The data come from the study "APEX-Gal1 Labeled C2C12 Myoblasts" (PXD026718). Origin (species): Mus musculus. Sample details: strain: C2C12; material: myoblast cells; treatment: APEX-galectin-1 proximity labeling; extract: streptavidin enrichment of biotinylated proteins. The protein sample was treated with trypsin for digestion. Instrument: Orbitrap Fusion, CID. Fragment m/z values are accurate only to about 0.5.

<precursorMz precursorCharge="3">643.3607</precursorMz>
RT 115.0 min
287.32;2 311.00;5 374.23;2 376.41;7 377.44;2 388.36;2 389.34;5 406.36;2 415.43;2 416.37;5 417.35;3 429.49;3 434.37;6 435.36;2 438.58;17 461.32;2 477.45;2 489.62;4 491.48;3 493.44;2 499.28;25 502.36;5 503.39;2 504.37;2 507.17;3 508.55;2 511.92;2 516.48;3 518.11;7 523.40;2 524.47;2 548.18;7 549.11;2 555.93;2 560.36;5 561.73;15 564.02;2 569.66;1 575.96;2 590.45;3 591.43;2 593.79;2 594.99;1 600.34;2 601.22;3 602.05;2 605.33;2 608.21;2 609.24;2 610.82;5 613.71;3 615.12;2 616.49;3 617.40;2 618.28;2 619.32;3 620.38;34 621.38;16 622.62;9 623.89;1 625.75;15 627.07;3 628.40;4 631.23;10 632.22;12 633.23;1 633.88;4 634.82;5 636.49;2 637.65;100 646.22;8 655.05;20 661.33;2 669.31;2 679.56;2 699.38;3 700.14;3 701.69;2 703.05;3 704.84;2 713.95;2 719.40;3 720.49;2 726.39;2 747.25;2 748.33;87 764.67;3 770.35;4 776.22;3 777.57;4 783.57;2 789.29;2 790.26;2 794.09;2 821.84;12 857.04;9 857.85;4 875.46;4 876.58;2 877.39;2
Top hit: QSAFPFESGK[TMT6plex]PFK[TMT6plex]
Assignment confidence: 99%
Chemical formula: C86[13C]8H140N18[15N]2O23
Monoisotopic mass: 1927.0609 Da
Mass error: -0.3 ppm
Intensity explained: 56%
Bonds covered: 7 of 12
Stretches of unproven order: Q1-S2, P5-F6, S8-K10, P11-F12
Assignments:
| m/z | ion |
|---|---|
| 287.32 | b3 |
| 376.41 | y1 |
| 377.44 | y1 isotope |
| 434.37 | b4 |
| 435.36 | b4 isotope |
| 499.28 | y9^3+ |
| 561.73 | y6^2+ |
| 620.38 | y3 |
| 621.38 | y3 isotope |
| 625.75 | y7^2+ |
| 637.65 | p-H2O^3+ |
| 655.05 | b10^2+ |
| 748.33 | y9^2+ |
| 821.84 | y10^2+ |
| 857.04 | y11^2+ |